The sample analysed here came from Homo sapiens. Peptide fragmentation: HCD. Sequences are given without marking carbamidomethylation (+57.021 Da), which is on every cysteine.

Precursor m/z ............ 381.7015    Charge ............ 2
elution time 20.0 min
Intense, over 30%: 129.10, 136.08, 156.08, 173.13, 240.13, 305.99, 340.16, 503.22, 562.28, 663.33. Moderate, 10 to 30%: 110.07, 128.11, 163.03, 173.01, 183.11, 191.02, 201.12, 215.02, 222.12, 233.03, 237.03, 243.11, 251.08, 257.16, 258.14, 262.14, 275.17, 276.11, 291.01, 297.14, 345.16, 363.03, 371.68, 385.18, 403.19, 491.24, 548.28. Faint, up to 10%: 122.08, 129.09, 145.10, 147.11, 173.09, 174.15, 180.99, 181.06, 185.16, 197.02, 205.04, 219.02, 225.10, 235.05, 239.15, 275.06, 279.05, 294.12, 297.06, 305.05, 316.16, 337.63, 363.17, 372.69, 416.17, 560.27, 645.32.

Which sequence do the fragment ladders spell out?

With m/z 381.7015 and charge 2+, the precursor has a neutral mass of 761.388 Da.

y series, read from the C-terminus, starting from water plus a proton (19.018):
y1 147.11: +128.09 = K
y2 275.17: +128.06 = Q
y4 491.24: +216.07 = a gap consistent with D + T, or E + S
y5 562.28: +71.04 = A
y6 663.33: +101.05 = T
Going from the last y ion to the whole peptide (MH+): 99.07 = V

From these steps alone: VTA{216.07}QK.

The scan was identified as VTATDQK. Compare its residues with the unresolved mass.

216.07 = TD (calculated 216.075)
Whole peptide: calculated 761.392 Da, measured 761.388.

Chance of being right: 99%
Marked peaks: {"129.10": "y1-H2O", "663.33": "y6", "562.28": "y5", "173.13": "a2", "275.17": "y2", "258.14": "y2-NH3", "201.12": "b2", "491.24": "y4", "257.16": "y2-H2O", "183.11": "b2-H2O", "147.11": "y1", "645.32": "y6-H2O"}